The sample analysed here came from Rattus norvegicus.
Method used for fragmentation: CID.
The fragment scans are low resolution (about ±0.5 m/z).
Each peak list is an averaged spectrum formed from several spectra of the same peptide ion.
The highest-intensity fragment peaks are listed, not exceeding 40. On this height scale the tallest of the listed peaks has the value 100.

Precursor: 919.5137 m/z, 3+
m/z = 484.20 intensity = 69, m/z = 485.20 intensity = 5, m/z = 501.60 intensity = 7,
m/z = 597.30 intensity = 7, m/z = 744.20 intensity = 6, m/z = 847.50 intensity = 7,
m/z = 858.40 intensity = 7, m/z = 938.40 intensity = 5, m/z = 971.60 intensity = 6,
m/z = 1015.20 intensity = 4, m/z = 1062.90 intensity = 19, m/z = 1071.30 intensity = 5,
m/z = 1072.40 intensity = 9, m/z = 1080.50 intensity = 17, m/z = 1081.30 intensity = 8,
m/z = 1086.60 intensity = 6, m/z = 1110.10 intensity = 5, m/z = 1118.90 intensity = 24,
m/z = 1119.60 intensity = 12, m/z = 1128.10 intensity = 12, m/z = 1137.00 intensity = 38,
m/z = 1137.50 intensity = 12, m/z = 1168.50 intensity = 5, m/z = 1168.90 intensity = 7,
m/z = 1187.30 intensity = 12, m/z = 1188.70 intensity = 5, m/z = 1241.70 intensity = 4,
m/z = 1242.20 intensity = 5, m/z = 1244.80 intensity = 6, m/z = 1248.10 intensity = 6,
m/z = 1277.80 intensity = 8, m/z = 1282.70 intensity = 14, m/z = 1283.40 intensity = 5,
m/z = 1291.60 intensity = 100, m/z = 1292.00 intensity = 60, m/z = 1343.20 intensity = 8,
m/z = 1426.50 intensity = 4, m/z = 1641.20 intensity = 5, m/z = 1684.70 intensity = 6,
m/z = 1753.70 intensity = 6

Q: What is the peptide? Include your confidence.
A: DFASVLDVNLLGVIEVTLNM[+15.9949]LPLVR
How sure: 99%

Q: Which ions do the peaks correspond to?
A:
- y4, 484.20
- y5, 597.30
- y6, 744.20
- y7, 858.40
- y8, 971.60
- y9, 1072.40
- y19++, 1062.90
- y20++, 1118.90
- y21++, 1168.90
- y23++, 1248.10
- b8, 847.50
- b11, 1187.30
- b16, 1684.70
- b20++, 1080.50
- b21++, 1137.00
- b23++, 1242.20
- b24++, 1291.60
- y20-H2O++, 1110.10
- b21-H2O++, 1128.10
- y11-H2O or b24-H2O++, 1282.70
- y4 isotope, 485.20

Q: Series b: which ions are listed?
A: b8, b11, b16, b20, b21, b23 and b24.